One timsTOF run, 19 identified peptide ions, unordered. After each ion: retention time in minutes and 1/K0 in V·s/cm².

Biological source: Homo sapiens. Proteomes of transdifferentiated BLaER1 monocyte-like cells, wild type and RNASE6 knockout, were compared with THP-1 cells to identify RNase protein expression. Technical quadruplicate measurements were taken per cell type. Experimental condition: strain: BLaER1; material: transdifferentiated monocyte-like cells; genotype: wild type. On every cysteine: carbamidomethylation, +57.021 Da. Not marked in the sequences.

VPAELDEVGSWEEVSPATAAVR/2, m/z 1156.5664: 76.5 min, 1/K0 1.235
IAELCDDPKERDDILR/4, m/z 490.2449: 38.0 min, 1/K0 0.818
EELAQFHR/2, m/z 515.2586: 15.6 min, 1/K0 0.841
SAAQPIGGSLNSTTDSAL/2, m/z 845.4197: 58.7 min, 1/K0 1.067
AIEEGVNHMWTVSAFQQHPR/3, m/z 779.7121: 57.1 min, 1/K0 1.000
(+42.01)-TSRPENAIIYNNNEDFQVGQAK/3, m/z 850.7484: 54.7 min, 1/K0 0.906
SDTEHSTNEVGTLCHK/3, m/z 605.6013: 8.9 min, 1/K0 0.869
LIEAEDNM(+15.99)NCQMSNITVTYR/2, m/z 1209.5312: 56.8 min, 1/K0 1.247
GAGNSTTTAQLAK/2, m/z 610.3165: 8.6 min, 1/K0 0.918
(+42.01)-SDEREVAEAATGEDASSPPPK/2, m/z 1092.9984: 37.7 min, 1/K0 1.197
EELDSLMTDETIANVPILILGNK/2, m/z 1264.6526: 93.2 min, 1/K0 1.323
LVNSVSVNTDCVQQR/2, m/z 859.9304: 33.3 min, 1/K0 1.063
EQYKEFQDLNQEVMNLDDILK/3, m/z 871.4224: 87.1 min, 1/K0 0.975
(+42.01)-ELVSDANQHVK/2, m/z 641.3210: 20.4 min, 1/K0 0.947
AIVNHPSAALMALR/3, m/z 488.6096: 48.5 min, 1/K0 0.778
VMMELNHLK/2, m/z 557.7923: 31.0 min, 1/K0 0.895
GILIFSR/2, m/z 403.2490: 58.3 min, 1/K0 0.760
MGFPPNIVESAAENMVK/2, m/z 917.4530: 84.2 min, 1/K0 1.152
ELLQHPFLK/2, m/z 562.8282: 40.1 min, 1/K0 0.916